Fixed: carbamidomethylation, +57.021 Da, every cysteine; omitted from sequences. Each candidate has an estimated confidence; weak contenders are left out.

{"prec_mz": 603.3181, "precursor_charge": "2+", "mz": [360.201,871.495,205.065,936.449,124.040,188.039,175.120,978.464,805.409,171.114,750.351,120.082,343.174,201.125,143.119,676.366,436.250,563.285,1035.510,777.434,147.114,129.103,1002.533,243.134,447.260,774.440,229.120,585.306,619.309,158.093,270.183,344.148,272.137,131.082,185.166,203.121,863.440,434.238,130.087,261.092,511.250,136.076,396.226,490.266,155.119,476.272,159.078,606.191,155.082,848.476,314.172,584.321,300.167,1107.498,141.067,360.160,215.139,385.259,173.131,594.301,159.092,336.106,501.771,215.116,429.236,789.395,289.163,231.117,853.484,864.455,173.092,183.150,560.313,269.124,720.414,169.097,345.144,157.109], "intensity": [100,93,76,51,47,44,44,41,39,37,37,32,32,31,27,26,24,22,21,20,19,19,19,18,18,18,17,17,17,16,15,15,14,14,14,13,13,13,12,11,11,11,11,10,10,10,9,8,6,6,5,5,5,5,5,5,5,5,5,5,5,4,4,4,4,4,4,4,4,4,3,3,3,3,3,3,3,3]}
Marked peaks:
m/z 936.45: y8
m/z 175.12: y1
m/z 805.41: y7
m/z 171.11: b2
m/z 143.12: a2
m/z 676.37: y6
m/z 563.29: y5
m/z 1035.51: y9
m/z 158.09: y1-NH3
m/z 270.18: b3
m/z 434.24: y4
m/z 360.16: internal-VME
m/z 157.11: y1-H2O
Rank 1: AVVMEIESATR
Estimated confidence: 99%
Modifications: none; Chemical formula: C50H88N14O18S; Monoisotopic mass: 1204.6122 Da; Intensity explained: 23%; Precursor neutral mass: 1204.622 Da

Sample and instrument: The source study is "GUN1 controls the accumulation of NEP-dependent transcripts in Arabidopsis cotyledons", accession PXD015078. The sample was taken from Arabidopsis thaliana. Sample details: strain: Col-0; genotype: wild type; material: seedlings (cotyledons); treatment: lincomycin; time: 6 days after sowing; extract: soluble protein fraction. Enzyme used for proteolysis: trypsin. Instrument for these spectra: Q Exactive.